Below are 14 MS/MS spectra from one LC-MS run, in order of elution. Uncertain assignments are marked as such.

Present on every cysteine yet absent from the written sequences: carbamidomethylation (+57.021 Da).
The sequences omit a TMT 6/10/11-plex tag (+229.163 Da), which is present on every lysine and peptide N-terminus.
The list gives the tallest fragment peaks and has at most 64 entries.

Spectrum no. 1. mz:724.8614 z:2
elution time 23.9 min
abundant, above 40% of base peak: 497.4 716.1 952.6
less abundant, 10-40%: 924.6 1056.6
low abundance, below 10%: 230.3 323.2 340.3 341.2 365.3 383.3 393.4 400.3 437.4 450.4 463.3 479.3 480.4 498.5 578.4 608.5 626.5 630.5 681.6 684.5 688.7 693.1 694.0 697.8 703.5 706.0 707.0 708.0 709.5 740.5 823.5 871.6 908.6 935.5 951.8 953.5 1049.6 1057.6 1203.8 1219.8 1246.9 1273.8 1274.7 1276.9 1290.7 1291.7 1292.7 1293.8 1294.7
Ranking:
#1 YGQMNEPPGAR: 99%
Interpreted peaks: 365.3 [a1] | 393.4 [b1] | 450.4 [b2] | 479.3 [y5-H2O] | 480.4 [y5-NH3] | 497.4 [y5] | 498.5 [y5 13C] | 578.4 [b3] | 709.5 [b4] | 716.1 [precursor-H2O++] | 823.5 [b5] | 871.6 [y8] | 924.6 [a6] | 952.6 [b6] | 953.5 [b6 13C] | 1049.6 [b7] | 1056.6 [y10] | 1057.6 [y10 13C] | 1274.7 [b10]

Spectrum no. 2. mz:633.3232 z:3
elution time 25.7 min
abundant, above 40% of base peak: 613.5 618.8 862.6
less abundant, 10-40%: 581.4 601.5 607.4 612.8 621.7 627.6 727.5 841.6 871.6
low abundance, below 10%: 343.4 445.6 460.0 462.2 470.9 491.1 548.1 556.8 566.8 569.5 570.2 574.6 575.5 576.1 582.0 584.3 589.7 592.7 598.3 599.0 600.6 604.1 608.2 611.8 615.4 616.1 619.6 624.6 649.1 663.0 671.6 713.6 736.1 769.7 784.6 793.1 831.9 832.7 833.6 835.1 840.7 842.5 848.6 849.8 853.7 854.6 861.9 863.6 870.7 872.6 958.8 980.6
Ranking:
#1 LQSIGTENTEENRR with a sodium ion in place of a proton (+21.982 Da); the site is not settled: 90%
Interpreted peaks: 598.3 [b9++] | 627.6 [precursor-H2O+++] | 663.0 [b10++] | 727.5 [b11++] | 784.6 [b12++] | 862.6 [b13++]

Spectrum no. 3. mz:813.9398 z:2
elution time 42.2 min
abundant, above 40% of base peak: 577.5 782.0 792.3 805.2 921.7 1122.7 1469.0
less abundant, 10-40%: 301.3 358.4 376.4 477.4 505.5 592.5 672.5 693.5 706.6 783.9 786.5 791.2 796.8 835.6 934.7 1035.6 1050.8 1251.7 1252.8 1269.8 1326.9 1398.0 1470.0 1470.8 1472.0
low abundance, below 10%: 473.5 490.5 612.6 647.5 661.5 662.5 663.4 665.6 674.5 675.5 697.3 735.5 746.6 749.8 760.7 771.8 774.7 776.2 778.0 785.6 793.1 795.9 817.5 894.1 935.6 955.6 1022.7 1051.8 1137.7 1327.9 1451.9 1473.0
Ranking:
#1 AGFSTVEESNK: 99%
Interpreted peaks: 301.3 [b1] | 358.4 [b2] | 376.4 [y1] | 473.5 [y2-NH3] | 477.4 [a3] | 490.5 [y2] | 505.5 [b3] | 577.5 [y3] | 592.5 [b4] | 665.6 [a5] | 675.5 [b5-H2O] | 693.5 [b5] | 706.6 [y4] | 774.7 [b6-H2O] | 805.2 [precursor-H2O++] | 817.5 [y5-H2O] | 835.6 [y5] | 921.7 [b7] | 934.7 [y6] | 935.6 [y6 13C] | 1022.7 [a8] | 1035.6 [y7] | 1050.8 [b8] | 1051.8 [b8 13C] | 1122.7 [y8] | 1137.7 [b9] | 1251.7 [b10] | 1269.8 [y9] | 1326.9 [y10] | 1327.9 [y10 13C]

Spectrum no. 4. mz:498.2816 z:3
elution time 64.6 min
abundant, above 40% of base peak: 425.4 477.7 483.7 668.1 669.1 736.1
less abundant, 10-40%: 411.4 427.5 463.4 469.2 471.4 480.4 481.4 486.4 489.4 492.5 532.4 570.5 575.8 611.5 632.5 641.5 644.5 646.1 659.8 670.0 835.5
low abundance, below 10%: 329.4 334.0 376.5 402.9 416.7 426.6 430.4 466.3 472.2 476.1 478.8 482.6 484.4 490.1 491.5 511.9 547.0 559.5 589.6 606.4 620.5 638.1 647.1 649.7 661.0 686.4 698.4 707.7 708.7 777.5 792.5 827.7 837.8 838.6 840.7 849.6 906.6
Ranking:
#1 LQVAGEITTGPR with a sodium ion in place of a proton (+21.982 Da); the site is not settled: 40%
Interpreted peaks: 329.4 [y3] | 425.4 [b6++] | 430.4 [y4] | 471.4 [b2] | 492.5 [precursor-H2O+++] | 511.9 [y10++] | 532.4 [b8++] | 570.5 [b3] | 575.8 [y11++] | 611.5 [b10++] | 641.5 [b4] | 644.5 [y6] | 659.8 [b11++] | 698.4 [b5] | 849.6 [b6]

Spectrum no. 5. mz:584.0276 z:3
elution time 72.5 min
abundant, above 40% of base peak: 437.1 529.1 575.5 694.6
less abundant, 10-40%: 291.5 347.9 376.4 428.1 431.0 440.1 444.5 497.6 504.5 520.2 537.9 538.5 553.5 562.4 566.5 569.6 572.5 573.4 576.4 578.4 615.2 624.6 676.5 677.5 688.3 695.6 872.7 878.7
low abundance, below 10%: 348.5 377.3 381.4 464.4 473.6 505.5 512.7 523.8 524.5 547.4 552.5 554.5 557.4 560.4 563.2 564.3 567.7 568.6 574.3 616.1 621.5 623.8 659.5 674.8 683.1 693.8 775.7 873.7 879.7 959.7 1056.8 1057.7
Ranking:
#1 TIHLPSPVTAQK: 99%
Interpreted peaks: 291.5 [b3++] | 347.9 [b4++] | 376.4 [y1] | 377.3 [y1 13C] | 428.1 [y6-H2O++] | 437.1 [y6++] | 440.1 [b6++] | 444.5 [b2] | 504.5 [y2] | 505.5 [y2 13C] | 529.1 [y8++] | 537.9 [b8++] | 553.5 [a3] | 557.4 [y3-H2O] | 575.5 [y3] | 576.4 [y3 13C] | 578.4 [precursor-H2O+++] | 615.2 [b10-H2O++] | 659.5 [y4-NH3] | 676.5 [y4] | 677.5 [y4 13C] | 688.3 [b11++] | 694.6 [b4] | 695.6 [b4 13C] | 775.7 [y5] | 872.7 [y6] | 873.7 [y6 13C] | 878.7 [b6] | 959.7 [y7]

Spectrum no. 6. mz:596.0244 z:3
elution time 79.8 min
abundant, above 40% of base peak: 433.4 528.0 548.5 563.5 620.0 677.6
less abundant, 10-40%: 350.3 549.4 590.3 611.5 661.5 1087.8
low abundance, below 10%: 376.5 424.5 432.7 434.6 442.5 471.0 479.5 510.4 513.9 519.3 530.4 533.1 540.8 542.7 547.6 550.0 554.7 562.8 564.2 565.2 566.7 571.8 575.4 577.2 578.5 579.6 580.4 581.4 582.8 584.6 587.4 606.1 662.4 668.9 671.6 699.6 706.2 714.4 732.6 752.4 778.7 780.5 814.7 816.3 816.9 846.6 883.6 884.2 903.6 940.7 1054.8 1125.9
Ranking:
#1 RVVDALGNAIDGK: 99%
Interpreted peaks: 350.3 [b4++] | 376.5 [y1] | 433.4 [y2] | 442.5 [b6++] | 471.0 [b7++] | 528.0 [b8++] | 548.5 [y3] | 549.4 [y3 13C] | 563.5 [b9++] | 584.6 [b3] | 590.3 [precursor-H2O+++] | 620.0 [b10++] | 661.5 [y4] | 662.4 [y4 13C] | 668.9 [b11-H2O++ or b11-NH3++] | 671.6 [a4] | 677.6 [b11++] | 699.6 [b4] | 706.2 [b12++] | 732.6 [y5] | 846.6 [y6] | 903.6 [y7] | 940.7 [b7] | 1054.8 [b8] | 1087.8 [y9] | 1125.9 [b9]

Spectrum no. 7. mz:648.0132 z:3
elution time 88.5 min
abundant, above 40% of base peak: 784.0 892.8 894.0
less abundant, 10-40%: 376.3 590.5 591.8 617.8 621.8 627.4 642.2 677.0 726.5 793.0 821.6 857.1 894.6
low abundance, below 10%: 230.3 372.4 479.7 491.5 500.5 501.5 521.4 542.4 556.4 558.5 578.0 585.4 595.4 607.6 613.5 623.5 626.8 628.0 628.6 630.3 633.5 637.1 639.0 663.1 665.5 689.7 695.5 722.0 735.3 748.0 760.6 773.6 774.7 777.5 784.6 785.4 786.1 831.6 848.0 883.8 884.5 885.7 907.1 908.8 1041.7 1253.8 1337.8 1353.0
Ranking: no confident match

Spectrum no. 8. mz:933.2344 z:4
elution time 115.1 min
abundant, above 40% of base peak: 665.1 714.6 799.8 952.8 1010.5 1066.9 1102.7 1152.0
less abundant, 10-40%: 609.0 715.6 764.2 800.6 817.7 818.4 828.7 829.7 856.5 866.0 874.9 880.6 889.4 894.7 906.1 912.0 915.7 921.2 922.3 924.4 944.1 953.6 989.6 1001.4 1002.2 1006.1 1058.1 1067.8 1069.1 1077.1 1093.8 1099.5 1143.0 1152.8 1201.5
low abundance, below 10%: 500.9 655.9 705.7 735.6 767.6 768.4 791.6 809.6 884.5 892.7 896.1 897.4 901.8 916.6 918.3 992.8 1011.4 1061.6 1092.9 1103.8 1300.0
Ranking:
#1 AAQSQLSQGDLVVAIDGVN(deam)TDTM(ox)THLEAQNK: 85%
Interpreted peaks: 799.8 [b14++] | 817.7 [y12++] | 828.7 [b6] | 829.7 [b6 13C] | 915.7 [b7] | 916.6 [b7 13C] | 952.8 [y15++] | 1010.5 [y16++] | 1066.9 [y17++] | 1102.7 [y18++] | 1152.0 [y19++]

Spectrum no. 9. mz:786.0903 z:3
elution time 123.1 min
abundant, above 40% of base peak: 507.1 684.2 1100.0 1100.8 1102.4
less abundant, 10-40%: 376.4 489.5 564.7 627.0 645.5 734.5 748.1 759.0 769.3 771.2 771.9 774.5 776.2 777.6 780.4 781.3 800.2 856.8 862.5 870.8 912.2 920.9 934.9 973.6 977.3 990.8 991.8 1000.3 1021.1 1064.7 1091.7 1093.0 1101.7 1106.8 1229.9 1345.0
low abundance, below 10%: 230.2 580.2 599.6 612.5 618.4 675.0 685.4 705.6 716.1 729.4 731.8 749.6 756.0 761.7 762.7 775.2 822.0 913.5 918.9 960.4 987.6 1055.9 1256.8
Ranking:
#1 SSIQITGALEDQMNQLK with a sodium ion in place of a proton (+21.982 Da) (unlocalised): 90%
Interpreted peaks: 376.4 [y1] | 489.5 [y2] | 564.7 [y7++] | 599.6 [y3-H2O] | 645.5 [b4] | 675.0 [b11-H2O++] | 684.2 [b11++] | 731.8 [y4] | 748.1 [b12++] | 749.6 [y11++] | 780.4 [precursor-H2O+++] | 800.2 [y12++] | 856.8 [y13++] | 862.5 [y5] | 870.8 [b14++] | 920.9 [y14++] | 934.9 [b15++] | 973.6 [y6-NH3] | 977.3 [y15++] | 987.6 [b8] | 990.8 [y6] | 991.8 [y6 13C] | 1100.8 [b9] | 1101.7 [b9 13C] | 1229.9 [b10] | 1256.8 [y8]

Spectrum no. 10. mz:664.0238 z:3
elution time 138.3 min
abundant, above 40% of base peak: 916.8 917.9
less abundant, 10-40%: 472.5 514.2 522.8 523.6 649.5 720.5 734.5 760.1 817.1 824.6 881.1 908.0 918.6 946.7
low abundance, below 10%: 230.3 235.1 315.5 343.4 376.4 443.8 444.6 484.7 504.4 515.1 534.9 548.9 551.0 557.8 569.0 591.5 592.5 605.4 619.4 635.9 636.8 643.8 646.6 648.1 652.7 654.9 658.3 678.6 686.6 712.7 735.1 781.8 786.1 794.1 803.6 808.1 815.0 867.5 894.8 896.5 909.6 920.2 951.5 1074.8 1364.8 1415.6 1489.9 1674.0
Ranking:
#1 IEFTPEQIEEFK and a sodium ion in place of a proton (+21.982 Da), position not fixed by the fragments: 90%
Interpreted peaks: 343.4 [b1] | 376.4 [y1] | 472.5 [b2] | 514.2 [y6-H2O++] | 522.8 [y6++] | 523.6 [y2] | 619.4 [b3] | 635.9 [y8++] | 652.7 [y3] | 658.3 [precursor-H2O+++] | 686.6 [y9++] | 720.5 [b4] | 734.5 [b10++] | 760.1 [y10++] | 803.6 [y4] | 808.1 [b11++] | 824.6 [y11++] | 916.8 [y5] | 917.9 [y5 13C] | 918.6 [a6] | 946.7 [b6] | 1074.8 [b7]

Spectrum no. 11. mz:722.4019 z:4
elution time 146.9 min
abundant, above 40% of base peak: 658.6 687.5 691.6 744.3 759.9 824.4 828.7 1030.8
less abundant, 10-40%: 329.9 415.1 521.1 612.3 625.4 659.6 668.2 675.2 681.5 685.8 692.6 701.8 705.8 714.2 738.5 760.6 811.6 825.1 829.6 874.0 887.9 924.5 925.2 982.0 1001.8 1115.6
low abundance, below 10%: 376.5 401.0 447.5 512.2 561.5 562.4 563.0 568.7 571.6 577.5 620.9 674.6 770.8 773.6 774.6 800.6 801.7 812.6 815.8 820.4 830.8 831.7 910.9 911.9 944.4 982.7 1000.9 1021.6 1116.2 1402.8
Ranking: no reliable match

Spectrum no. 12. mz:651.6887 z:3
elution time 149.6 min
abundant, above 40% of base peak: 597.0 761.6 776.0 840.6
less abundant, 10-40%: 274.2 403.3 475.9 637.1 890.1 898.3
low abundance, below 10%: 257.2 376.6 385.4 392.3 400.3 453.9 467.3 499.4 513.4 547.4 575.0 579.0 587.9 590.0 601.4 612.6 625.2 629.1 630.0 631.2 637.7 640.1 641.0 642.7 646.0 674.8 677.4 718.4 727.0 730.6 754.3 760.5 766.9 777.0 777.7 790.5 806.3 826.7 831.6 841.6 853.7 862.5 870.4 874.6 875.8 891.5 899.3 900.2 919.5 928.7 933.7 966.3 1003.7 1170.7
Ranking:
#1 AVFVDLEPTVIDEVR with a sodium ion in place of a proton (+21.982 Da); the site is not settled: 90%
Interpreted peaks: 274.2 [y2] | 385.4 [y3-H2O] | 403.3 [y3] | 475.9 [y8++] | 547.4 [b3] | 587.9 [y10-H2O++] | 597.0 [y10++] | 761.6 [b5] | 776.0 [b12++] | 777.7 [y13++] | 826.7 [y14++] | 840.6 [b13++] | 874.6 [b6] | 890.1 [b14++] | 1003.7 [b7]

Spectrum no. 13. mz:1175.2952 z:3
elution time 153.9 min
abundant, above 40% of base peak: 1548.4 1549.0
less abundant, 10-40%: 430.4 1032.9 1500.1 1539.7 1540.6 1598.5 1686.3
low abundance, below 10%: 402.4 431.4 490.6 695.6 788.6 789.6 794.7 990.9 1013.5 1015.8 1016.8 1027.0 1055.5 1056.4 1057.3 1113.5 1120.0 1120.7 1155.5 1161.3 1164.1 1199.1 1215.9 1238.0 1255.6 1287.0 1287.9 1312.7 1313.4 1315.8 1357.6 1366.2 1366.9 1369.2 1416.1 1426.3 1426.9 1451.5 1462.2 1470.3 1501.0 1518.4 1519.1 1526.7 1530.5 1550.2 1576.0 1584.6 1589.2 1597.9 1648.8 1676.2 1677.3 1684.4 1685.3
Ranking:
#1 TVPPAVTGVTFLSGGQSEEEASINLNAINK, carrying a sodium ion in place of a proton (+21.982 Da) at an undetermined site: 40%
Interpreted peaks: 402.4 [a2] | 430.4 [b2] | 431.4 [b2 13C] | 490.6 [y2] | 695.6 [b5] | 788.6 [y5] | 789.6 [y5 13C] | 794.7 [b6] | 1013.5 [y17++] | 1015.8 [y7] | 1016.8 [y7 13C] | 1155.5 [b21++] | 1215.9 [y9] | 1416.1 [y11] | 1500.1 [b13] | 1501.0 [b13 13C]

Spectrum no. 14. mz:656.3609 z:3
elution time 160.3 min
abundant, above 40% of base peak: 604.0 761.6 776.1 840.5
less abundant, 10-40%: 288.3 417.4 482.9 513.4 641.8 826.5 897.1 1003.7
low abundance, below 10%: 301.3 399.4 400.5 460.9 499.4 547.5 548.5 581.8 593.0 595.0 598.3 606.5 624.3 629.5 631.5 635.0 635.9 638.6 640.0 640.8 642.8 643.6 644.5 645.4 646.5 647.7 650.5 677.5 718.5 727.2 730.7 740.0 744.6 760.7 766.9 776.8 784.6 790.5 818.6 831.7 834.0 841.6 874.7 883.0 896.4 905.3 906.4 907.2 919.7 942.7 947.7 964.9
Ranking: unassigned

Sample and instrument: This sample is of Mus musculus origin. The sample was digested using trypsin. Peptides were fragmented with CID and the spectra were recorded on Orbitrap Fusion. Low-resolution MS/MS; allow 0.5 m/z on fragment masses.